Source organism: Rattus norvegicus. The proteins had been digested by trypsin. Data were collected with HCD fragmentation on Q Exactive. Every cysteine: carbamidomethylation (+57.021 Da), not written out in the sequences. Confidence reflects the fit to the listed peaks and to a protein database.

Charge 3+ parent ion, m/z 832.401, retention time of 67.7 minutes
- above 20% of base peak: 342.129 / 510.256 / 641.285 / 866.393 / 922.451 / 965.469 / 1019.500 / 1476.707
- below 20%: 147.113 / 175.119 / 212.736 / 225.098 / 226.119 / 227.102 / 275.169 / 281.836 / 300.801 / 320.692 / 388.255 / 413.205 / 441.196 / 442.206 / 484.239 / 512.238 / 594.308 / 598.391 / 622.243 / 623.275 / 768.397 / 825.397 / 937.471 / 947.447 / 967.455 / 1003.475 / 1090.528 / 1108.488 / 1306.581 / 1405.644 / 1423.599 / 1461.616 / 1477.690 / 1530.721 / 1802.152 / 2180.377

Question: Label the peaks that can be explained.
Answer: 175.119: y1, 594.308: y5, 825.397: y8, 413.205: y8^2+, 922.451: y9, 1019.500: y10, 510.256: y10^2+, 1090.528: y11, 1530.721: y15, 225.098: b2, 512.238: b5, 641.285: b6, 866.393: b8, 965.469: b9, 1306.581: b12, 1405.644: b13, 1476.707: b14, 623.275: b6-18, 947.447: b9-18, 937.471: a9, 226.119: internal-PQ, 227.102: internal-EP, 342.129: internal-PED, 441.196: internal-VPED

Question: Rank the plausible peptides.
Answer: HSLSSEPQVPEDVAPPGSSPHANR
Probability correct: 99%
Lower-ranked matches: none found

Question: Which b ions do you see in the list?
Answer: b2, b5, b6, b8, b9, b12, b13 and b14.

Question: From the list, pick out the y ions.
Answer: y1, y5, y8, y9, y10, y11 and y15.

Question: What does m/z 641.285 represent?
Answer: m/z 641.285 corresponds to b6, i.e. the first 6 residues (HSLSSE), charge 1+.